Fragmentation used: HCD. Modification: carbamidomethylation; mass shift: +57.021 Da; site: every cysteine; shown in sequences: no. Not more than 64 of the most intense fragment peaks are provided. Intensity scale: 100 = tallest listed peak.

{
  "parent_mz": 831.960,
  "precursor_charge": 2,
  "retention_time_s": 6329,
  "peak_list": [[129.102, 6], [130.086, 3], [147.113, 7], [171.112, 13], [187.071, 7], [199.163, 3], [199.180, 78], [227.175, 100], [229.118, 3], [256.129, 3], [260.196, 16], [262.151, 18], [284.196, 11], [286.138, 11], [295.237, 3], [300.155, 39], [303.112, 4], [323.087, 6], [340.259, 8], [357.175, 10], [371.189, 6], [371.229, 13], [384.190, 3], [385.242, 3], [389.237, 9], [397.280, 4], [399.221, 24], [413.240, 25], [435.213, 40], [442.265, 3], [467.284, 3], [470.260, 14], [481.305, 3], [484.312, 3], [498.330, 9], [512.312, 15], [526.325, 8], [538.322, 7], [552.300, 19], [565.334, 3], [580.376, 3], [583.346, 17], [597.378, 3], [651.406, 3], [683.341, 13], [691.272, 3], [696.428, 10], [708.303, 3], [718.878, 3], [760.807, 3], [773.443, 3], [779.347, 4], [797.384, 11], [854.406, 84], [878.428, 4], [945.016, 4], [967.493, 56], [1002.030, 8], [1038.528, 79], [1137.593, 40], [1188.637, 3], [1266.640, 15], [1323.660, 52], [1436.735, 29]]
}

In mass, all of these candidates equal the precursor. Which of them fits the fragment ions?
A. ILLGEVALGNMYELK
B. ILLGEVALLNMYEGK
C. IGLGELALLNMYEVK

Answer: A (ILLGEVALGNMYELK). b and y ion matches: 19 for A, 14 for B and 5 for C.

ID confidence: very strong, 99%
Assignments:
- 129.102: y1-H2O
- 130.086: y1-NH3
- 147.113: y1
- 171.112: int. LG
- 187.071: int. GE
- 199.180: a2
- 227.175: b2
- 229.118: int. EV
- 260.196: y2
- 284.196: int. LLG
- 286.138: int. GEV
- 300.155: int. LGE
- 303.112: int. GNM
- 340.259: b3
- 357.175: int. GEVA
- 371.229: y3-H2O
- 389.237: y3
- 397.280: b4
- 399.221: int. LGEV
- 413.240: int. LLGE
- 498.330: a5
- 526.325: b5
- 552.300: y4
- 683.341: y5
- 696.428: b7
- 718.878: y13(2+)
- 797.384: y6
- 854.406: y7
- 967.493: y8
- 1038.528: y9
- 1137.593: y10
- 1266.640: y11
- 1323.660: y12
- 1436.735: y13